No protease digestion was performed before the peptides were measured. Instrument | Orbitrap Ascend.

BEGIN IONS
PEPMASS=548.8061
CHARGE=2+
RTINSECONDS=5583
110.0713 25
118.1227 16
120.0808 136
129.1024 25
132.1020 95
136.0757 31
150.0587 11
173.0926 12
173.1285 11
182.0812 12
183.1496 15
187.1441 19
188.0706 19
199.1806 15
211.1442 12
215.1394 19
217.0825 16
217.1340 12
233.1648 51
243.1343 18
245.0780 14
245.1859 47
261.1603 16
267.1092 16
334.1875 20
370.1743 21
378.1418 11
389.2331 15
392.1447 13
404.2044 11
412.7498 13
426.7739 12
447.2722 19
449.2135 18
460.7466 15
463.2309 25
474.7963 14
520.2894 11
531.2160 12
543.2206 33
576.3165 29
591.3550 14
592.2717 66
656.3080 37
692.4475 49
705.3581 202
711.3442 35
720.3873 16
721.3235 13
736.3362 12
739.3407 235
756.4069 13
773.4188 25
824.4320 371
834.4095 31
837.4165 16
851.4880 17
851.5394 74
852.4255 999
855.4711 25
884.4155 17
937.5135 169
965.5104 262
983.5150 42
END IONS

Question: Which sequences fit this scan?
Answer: IPVHEEFIL (99%)

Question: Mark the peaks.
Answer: 132.10 y1, 245.19 y2, 983.52 y8, 211.14 b2, 447.27 b4, 576.32 b5, 705.36 b6, 852.43 b7, 965.51 b8, 834.41 b7-H2O, 183.15 a2, 824.43 a7, 937.51 a8, 233.16 internal-FI-CO, 261.16 internal-FI, 267.11 internal-HE, 334.19 internal-PVH, 463.23 internal-PVHE, 543.22 internal-HEEF, 592.27 internal-PVHEE, 739.34 internal-PVHEEF, 110.07 immonium H, 120.08 immonium F

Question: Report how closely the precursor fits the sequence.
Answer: m/z (calc) = 548.8055; error = +1.1 ppm.

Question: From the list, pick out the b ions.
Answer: b2, b4, b5, b6, b7 and b8.

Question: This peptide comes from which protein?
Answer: Lipid droplet-associated hydrolase (LDAH, Q9H6V9), residues 9 to 17.